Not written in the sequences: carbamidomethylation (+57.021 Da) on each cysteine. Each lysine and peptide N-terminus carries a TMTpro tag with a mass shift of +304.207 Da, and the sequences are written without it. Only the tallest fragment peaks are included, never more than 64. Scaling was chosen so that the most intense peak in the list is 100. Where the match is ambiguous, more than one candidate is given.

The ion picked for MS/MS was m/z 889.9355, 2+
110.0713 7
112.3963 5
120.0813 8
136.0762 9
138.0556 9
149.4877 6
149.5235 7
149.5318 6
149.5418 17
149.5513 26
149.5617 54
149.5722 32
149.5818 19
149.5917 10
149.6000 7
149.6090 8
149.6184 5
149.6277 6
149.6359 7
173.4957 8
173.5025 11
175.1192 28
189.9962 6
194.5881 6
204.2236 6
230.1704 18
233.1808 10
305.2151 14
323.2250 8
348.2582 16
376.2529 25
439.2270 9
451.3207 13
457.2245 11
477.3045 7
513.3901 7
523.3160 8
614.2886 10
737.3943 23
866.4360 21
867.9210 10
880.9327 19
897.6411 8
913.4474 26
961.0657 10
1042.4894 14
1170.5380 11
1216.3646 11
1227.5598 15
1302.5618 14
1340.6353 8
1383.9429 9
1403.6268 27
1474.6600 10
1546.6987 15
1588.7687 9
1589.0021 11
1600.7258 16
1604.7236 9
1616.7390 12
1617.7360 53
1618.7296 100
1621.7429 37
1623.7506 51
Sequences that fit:
1) ATCFEEQGITYR | confident, 99%
Modifications: only the fixed ones; Precursor mass error: -3.7 ppm; Explained intensity: 29%; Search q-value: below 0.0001; Protein's organism: Mus musculus; Measured neutral mass: 1777.856 Da
What each peak is: 175.1192: y1, 1403.6268: y11, 913.4474: b5, 376.2529: b1, 737.3943: y6, 866.4360: y7, 880.9327: p-H2O 2+, 348.2582: a1, 1227.5598: b8, 305.2151: tag ion, 1042.4894: b6, 1302.5618: y10, 1170.5380: b7, 136.0762: imm(Y), 439.2270: y3, 1340.6353: b9, 120.0813: imm(F), 477.3045: b2

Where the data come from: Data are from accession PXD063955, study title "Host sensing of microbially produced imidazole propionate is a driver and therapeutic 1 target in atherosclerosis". The sample was obtained from Mus musculus. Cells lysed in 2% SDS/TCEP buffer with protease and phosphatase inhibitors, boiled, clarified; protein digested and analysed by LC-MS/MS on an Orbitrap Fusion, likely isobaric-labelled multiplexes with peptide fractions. The protease here was trypsin. Instrument: Orbitrap Fusion (fragmentation by HCD).